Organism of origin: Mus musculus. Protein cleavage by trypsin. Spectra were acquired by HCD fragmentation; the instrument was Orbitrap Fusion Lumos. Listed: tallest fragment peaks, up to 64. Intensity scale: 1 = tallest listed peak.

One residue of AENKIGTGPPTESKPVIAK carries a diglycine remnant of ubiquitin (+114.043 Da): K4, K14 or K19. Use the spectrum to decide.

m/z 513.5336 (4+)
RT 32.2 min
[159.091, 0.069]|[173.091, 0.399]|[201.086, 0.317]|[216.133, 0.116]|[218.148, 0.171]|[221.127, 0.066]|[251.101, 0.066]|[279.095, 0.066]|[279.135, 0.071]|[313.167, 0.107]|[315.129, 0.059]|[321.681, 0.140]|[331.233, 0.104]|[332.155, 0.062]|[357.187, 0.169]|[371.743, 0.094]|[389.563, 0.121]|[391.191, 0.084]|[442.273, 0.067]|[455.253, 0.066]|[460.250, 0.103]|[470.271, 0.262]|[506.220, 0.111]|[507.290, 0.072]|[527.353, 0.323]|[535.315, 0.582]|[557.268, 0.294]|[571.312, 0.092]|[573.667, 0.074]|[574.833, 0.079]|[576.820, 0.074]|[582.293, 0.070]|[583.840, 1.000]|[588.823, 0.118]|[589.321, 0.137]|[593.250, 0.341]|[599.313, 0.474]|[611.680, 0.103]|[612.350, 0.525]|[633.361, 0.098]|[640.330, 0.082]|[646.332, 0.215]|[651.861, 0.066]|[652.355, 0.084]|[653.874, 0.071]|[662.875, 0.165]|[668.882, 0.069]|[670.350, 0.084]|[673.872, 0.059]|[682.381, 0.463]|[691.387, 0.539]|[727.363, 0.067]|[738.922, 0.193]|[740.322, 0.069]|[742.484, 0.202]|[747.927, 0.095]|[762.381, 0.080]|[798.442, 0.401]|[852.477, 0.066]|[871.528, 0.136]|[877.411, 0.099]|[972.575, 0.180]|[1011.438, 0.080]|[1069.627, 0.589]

Compatible with y10^2+ at 535.315, y11^2+ at 583.840 and y10 at 1069.627: K4. Not compatible: K14. Supporting ion data: y10^2+ at 535.315, y11^2+ at 583.840 and y10 at 1069.627. Fit: K4, not K19. Localized to K4: AENK(gg)IGTGPPTESKPVIAK.

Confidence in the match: 99%
Fragment matches: 218.148 is y2, 331.233 is y3, 527.353 is y5, 742.484 is y7, 371.743 is y7^2+, 871.528 is y8, 972.575 is y9, 1069.627 is y10, 535.315 is y10^2+, 583.840 is y11^2+, 389.563 is y11^3+, 612.350 is y12^2+, 662.875 is y13^2+, 691.387 is y14^2+, 747.927 is y15^2+, 201.086 is b2, 315.129 is b3, 557.268 is b4, 279.135 is b4^2+, 670.350 is b5, 727.363 is b6, 574.833 is y11-H2O^2+, 653.874 is y13-H2O^2+, 682.381 is y14-H2O^2+, 738.922 is y15-H2O^2+, 582.293 is b11-NH3^2+, 173.091 is a2, 216.133 is SK internal, 357.187 is NK(gg) internal, 470.271 is NK(gg)I internal, 599.313 is ENK(gg)I internal, 640.330 is PPTESK internal